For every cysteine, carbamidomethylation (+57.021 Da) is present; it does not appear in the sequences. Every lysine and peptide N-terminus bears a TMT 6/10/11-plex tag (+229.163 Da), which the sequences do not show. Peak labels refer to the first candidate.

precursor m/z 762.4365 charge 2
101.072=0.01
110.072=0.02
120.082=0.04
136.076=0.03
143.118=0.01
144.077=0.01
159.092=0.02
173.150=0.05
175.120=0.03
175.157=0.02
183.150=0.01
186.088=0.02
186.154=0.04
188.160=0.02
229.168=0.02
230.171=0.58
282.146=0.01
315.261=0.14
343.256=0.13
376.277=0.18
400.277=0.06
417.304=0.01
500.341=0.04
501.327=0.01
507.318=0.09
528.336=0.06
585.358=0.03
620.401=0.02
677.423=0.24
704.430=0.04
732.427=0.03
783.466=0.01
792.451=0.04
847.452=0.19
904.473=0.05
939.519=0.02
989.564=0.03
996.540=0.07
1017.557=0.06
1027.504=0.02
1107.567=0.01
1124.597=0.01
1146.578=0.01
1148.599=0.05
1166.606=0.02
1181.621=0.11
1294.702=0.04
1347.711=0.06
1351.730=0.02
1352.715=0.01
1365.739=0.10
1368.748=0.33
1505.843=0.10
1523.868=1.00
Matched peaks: y1 = 376.277; y2 = 507.318; y3 = 620.401; y4 = 677.423; y5 = 792.451; y6 = 939.519; y7 = 996.540; y8 = 1124.597; y9 = 1181.621; b1 = 343.256; b2 = 400.277; b3 = 528.336; b4 = 585.358; b5 = 732.427; b6 = 847.452; b7 = 904.473; b8 = 1017.557; b9 = 1148.599; y8-NH3 = 1107.567; a1 = 315.261; a3 = 500.341; a5 = 704.430; a8 = 989.564; precursor = 1523.868; Imm-Q = 101.072; Imm-F = 120.082; tag ion = 230.171
Best hit: IGQGFDGLMK (prob. 0.99)
Modified residues: only the fixed ones | Monoisotopic mass: 1522.8583 Da | Share of listed intensity explained: 76% | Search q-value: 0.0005 | Protein match: Cytochrome c5 family protein (H16_A3614, Q0K5Q0) | Precursor neutral mass: 1522.858 Da | Order not shown by the fragments: none

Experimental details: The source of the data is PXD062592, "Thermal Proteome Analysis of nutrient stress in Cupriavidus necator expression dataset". Sample: Cupriavidus necator H16. Sample conditions: strain: H16; material: cells. The proteins had been digested by trypsin. Which instrument? Q Exactive. Processing: isotope clusters collapsed and converted to charge 1; other peaks left as measured.